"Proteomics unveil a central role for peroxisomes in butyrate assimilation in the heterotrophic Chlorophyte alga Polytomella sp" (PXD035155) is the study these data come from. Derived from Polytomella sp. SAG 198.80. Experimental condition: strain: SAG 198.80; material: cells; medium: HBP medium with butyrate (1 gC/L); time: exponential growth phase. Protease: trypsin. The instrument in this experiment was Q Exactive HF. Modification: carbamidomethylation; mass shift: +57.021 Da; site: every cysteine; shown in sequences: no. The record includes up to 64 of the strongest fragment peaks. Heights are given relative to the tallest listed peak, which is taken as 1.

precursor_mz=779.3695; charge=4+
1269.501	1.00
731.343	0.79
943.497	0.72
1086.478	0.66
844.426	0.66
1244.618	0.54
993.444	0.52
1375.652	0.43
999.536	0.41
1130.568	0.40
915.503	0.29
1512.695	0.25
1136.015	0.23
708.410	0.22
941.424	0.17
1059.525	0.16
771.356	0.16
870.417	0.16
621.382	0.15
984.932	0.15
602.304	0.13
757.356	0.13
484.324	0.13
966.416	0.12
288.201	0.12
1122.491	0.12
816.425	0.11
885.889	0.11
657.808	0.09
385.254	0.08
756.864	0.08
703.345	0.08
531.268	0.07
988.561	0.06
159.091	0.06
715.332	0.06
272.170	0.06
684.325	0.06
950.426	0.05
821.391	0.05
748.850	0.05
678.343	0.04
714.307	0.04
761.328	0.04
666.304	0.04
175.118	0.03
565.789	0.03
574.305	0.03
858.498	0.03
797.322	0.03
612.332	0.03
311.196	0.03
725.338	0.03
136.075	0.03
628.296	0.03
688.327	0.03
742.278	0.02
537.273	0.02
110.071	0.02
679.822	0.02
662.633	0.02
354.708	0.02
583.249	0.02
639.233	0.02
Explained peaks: 175.118 y1+ | 272.170 y2+ | 385.254 y3+ | 484.324 y4+ | 621.382 y5+ | 311.196 y5++ | 708.410 y6+ | 354.708 y6++ | 999.536 y9+ | 1130.568 y10+ | 565.789 y10++ | 1244.618 y11+ | 1375.652 y12+ | 688.327 y12++ | 1512.695 y13+ | 756.864 y13++ | 821.391 y14++ | 885.889 y15++ | 993.444 y17++ | 662.633 y17+++ | 1086.478 y18++ | 1136.015 y19++ | 531.268 b4+ | 602.304 b5+ | 731.343 b6+ | 844.426 b7+ | 943.497 b8+ | 870.417 b14++ | 1122.491 b19++ | 679.822 y12-NH3++ | 941.424 y16-NH3++ | 984.932 y17-NH3++ | 714.307 b6-NH3+ | 574.305 a5+ | 703.345 a6+ | 915.503 a8+ | 110.071 imm H | 136.075 imm Y | 159.091 imm W
Plausible peptides:
- RYPNAEIVWSQEEHMNMGAYSHVLPR (0.99)
Modifications: none
Error: -3.6 ppm
Bonds covered: 20 of 25
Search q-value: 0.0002
Protein: 2-oxoglutarate dehydrogenase, mitochondrial (PPAR00522_LOCUS21743, A0A7S0YTI5)